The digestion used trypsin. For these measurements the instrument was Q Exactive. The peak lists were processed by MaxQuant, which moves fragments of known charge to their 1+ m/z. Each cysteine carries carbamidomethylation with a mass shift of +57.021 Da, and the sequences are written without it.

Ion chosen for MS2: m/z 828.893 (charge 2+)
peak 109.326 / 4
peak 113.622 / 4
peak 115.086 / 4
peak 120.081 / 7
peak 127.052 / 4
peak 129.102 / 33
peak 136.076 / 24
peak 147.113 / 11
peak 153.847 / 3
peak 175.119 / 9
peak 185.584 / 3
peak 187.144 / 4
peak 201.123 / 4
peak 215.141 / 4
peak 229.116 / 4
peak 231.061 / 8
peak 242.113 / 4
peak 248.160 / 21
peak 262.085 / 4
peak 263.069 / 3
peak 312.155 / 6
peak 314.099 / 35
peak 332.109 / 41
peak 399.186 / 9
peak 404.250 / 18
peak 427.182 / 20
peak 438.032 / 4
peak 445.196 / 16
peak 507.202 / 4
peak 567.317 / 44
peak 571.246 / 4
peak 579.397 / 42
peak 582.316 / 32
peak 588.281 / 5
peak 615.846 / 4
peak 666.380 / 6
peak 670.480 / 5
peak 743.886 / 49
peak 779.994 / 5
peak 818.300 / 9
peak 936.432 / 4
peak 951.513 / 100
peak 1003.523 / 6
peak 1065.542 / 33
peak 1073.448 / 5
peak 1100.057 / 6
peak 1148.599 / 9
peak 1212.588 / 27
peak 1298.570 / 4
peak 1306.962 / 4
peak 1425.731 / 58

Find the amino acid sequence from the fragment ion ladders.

The precursor, m/z 828.893 with charge state 2+, has neutral mass 1655.771 Da.

With water plus a proton (19.018) as the starting point, the y ladder from the C-terminus reads:
y1 147.113: +128.095 = K
y2 248.160: +101.047 = T
y 404.250: +156.090 = perhaps R, or G + V (order unknown)
y 567.317: +163.067 = Y
y 666.380: +99.063 = V
y 951.513: +285.133 = perhaps E + R, or V + W (order unknown)
y 1065.542: +114.029 = N
y 1212.588: +147.046 = M(+15.99)
From the last y ion up to MH+: 444.19 = a gap that this step does not resolve

b fragments, read from the N-terminus, starting with one proton (1.007):
b2 231.061: +230.054 = possibly D + D
b3 332.109: +101.048 = T
b4 445.196: +113.087 = L/I

Partial sequence: [gap 230.054]TLM(+15.99)N[gap 285.133]VY[gap 156.090]TK. L = Leu or Ile.

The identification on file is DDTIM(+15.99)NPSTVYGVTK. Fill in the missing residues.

Gap 230.054 -> DD (230.054)
Gap 285.133 -> PST (285.132)
Gap 156.090 -> GV (156.090)
Calculated mass 1655.771 Da; observed 1655.771 Da.

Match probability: 99%
Fragment assignments: y1 = 147.113, y2 = 248.160, y4 = 404.250, y5 = 567.317, y6 = 666.380, y9 = 951.513, y10 = 1065.542, y11 = 1212.588, b2 = 231.061, b3 = 332.109, b4 = 445.196, y1-H2O = 129.102, y11-CH4SO = 1148.599, b3-H2O = 314.099, b4-H2O = 427.182, b10-NH3 = 1073.448, int. TV = 201.123, int. M(+15.99)N = 262.085, imm. Y = 136.076